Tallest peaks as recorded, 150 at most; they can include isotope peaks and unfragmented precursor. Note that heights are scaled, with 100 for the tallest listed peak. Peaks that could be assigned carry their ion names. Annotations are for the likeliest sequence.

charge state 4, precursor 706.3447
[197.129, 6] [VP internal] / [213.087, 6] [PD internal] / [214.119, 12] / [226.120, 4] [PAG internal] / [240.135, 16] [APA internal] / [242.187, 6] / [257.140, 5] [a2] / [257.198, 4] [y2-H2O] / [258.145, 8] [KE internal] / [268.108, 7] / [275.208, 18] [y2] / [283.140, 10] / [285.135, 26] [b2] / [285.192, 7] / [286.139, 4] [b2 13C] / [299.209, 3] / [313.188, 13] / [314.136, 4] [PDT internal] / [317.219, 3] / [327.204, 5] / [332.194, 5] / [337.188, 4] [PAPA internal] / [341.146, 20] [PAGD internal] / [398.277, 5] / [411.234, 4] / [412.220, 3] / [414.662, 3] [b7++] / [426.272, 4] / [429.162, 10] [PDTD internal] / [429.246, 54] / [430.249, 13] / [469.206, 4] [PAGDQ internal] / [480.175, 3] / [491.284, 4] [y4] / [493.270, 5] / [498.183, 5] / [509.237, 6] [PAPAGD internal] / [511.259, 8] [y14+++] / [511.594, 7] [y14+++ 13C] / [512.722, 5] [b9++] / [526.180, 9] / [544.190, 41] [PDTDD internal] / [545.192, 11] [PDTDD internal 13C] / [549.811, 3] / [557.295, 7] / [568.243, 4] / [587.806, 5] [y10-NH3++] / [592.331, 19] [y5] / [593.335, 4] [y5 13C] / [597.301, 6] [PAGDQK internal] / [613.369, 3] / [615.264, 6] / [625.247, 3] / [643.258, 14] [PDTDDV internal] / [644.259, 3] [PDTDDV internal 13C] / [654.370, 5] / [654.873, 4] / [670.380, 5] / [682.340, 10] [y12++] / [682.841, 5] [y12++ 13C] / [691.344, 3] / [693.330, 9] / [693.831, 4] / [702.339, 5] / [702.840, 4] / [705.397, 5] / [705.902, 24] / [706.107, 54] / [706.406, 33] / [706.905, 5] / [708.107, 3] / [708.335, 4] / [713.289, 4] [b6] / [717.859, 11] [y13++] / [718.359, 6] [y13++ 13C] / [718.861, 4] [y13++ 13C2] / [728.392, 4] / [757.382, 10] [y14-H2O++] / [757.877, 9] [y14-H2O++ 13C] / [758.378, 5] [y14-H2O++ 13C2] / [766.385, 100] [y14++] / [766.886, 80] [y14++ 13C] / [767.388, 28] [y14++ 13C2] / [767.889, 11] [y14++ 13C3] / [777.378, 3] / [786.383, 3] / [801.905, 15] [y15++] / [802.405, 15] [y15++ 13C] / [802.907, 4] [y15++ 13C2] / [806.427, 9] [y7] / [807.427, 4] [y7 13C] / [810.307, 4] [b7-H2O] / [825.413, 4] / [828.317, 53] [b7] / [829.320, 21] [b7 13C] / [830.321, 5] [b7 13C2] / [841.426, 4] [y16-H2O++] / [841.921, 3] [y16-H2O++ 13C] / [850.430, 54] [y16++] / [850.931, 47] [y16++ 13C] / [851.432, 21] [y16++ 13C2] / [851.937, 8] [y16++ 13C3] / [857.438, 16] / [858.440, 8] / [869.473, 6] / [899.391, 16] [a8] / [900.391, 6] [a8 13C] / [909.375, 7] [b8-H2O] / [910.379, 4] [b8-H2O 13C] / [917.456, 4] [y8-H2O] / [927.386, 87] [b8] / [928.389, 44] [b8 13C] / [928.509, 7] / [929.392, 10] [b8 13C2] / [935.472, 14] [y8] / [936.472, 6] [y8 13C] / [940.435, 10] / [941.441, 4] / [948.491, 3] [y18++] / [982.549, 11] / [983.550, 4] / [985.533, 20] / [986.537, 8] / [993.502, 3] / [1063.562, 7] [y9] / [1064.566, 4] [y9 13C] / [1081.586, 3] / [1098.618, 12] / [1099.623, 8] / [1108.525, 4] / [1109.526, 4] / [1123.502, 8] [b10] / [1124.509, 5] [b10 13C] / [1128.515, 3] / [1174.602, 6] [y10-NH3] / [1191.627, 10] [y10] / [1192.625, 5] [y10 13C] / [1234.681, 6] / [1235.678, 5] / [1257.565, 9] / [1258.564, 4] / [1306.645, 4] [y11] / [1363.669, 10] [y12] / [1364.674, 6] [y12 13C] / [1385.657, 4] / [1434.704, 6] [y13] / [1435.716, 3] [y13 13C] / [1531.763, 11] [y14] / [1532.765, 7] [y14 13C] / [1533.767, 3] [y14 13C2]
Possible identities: {"FHPDTDDVPVPAPAGDQKEVDTSEKK": 0.99}
Mods: none | Chemical formula: C122H188N32O45 | Bond coverage: 18 of 25 | Source protein: Nucleobindin-1 (NUCB1, Q02818) | Position in protein: 422-447 | Protein's organism: Homo sapiens | Measured neutral mass: 2821.350 Da

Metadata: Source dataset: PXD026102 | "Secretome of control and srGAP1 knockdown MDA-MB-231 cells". Source species: Homo sapiens. Enzyme used for proteolysis: trypsin. What were the spectra measured on? Q Exactive HF.